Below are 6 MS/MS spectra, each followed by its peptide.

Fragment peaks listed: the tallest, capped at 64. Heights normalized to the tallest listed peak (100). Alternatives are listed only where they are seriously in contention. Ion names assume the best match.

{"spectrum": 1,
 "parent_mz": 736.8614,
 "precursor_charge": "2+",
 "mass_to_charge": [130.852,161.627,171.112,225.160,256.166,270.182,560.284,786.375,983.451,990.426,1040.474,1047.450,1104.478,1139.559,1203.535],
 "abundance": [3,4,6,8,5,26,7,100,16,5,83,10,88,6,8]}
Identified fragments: 786.375 [y8], 1104.478 [y12], 1040.474 [y12-CH4SO], 270.182 [b3], 983.451 [y11-CH4SO], 1047.450 [y11], 1203.535 [y13], 560.284 [y6], 171.112 [b2], 256.166 [GVV internal], 990.426 [y10]
Interpretation: LGVVGGGM[Oxidation]PEAAGGER, probability 0.90
Measured neutral mass: 1471.708 Da

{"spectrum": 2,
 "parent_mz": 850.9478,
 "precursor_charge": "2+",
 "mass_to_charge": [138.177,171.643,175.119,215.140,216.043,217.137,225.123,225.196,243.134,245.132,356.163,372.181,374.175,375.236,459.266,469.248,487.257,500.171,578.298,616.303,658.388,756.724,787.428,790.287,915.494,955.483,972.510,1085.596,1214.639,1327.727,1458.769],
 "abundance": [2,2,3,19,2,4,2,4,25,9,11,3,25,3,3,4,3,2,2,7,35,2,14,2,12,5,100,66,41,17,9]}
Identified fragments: 972.510 [y9], 1085.596 [y10], 1214.639 [y11], 658.388 [y6], 374.175 [b3], 243.134 [b2], 215.140 [a2], 1327.727 [y12], 787.428 [y7], 915.494 [y8], 356.163 [b3-H2O], 245.132 [IM internal], 1458.769 [y13], 616.303 [b5], 955.483 [y9-NH3], 469.248 [b4-H2O], 217.137 [IM-CO internal], 175.119 [y1], 375.236 [y3], 487.257 [b4], 459.266 [a4], 225.123 [b2-H2O]
Interpretation: EIMLEIGQEPVSLSR, probability 0.99
Measured neutral mass: 1699.881 Da

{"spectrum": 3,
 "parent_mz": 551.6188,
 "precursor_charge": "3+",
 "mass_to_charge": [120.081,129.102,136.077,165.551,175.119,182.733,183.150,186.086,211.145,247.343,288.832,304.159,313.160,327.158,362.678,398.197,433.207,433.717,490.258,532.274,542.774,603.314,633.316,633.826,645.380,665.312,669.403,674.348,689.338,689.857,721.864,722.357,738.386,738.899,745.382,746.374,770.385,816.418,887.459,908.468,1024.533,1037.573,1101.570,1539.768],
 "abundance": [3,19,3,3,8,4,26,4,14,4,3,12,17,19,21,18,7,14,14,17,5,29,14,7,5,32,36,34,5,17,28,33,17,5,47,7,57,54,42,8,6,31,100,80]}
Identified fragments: 1539.768 [y15], 770.385 [y15^2+], 816.418 [y8], 745.382 [y7], 887.459 [y9], 674.348 [y6], 665.312 [y13^2+], 603.314 [y5], 721.864 [y14^2+], 183.150 [a2], 738.386 [y15-CH4SO^2+], 532.274 [y4], 689.857 [y14-CH4SO^2+], 633.316 [y13-CH4SO^2+], 490.258 [b10^2+], 211.145 [b2], 304.159 [y2], 908.468 [b9], 175.119 [y1], 433.207 [y3], 1024.533 [y10]
Interpretation: LPLAM[Oxidation]SHAAAAAVEER, probability 0.99
Measured neutral mass: 1651.835 Da

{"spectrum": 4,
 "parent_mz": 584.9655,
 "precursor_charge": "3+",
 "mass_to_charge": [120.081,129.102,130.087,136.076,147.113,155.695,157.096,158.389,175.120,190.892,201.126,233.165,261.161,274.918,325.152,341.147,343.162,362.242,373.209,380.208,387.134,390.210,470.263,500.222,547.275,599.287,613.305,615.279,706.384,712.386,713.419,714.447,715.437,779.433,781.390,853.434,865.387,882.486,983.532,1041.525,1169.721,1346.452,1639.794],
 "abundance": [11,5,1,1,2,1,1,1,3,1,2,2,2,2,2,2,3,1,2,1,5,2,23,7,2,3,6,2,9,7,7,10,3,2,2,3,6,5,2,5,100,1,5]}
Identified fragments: 120.081 [F immonium], 706.384 [y6], 500.222 [b4], 613.305 [b5], 129.102 [y1-H2O], 1041.525 [y9], 1639.794 [y14], 853.434 [y7], 781.390 [b7-H2O], 547.275 [y14^3+], 147.113 [y1], 362.242 [y3], 130.087 [y1-NH3]
Interpretation: IPC[Carbamidomethyl]EIVSTFTQDSKK, probability 0.99
Measured neutral mass: 1751.875 Da

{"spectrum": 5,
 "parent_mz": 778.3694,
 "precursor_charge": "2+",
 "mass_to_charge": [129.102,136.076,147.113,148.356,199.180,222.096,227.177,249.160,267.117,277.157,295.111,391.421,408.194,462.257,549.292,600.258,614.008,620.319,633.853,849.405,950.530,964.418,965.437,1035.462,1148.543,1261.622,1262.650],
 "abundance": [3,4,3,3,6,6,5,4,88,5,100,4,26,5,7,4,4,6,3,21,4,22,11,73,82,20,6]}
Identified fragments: 295.111 [b2], 267.117 [a2], 1148.543 [y11], 1035.462 [y10], 408.194 [b3], 964.418 [y9], 849.405 [y8], 1261.622 [y12], 549.292 [y5], 199.180 [IL-CO internal], 620.319 [y6], 462.257 [y4], 227.177 [IL internal], 277.157 [YI internal], 249.160 [YI-CO internal], 136.076 [Y immonium], 129.102 [y1-H2O], 147.113 [y1]
Interpretation: MYILADNDASSEVK, probability 0.99
Measured neutral mass: 1554.724 Da

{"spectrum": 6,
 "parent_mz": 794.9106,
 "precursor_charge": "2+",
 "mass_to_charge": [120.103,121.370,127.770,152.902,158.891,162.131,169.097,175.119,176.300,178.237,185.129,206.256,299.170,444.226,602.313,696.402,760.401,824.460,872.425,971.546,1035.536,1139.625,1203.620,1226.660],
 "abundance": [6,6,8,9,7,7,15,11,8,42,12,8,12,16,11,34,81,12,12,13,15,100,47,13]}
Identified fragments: 1139.625 [y10-CH4SO], 760.401 [y6], 1203.620 [y10], 696.402 [y6-CH4SO], 444.226 [PAFQ internal], 1035.536 [y8], 1226.660 [y11-CH4SO], 824.460 [y7-CH4SO], 185.129 [b2], 299.170 [b3], 175.119 [y1], 602.313 [y10^2+]
Interpretation: LANSPAFQPDIIM[Oxidation]R, probability 0.90
Measured neutral mass: 1587.807 Da

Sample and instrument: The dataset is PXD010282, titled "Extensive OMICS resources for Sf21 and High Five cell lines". Species in the dataset: Spodoptera frugiperda and Trichoplusia ni. Enzyme: trypsin. The software merged each recognised isotope cluster into one peak at charge 1.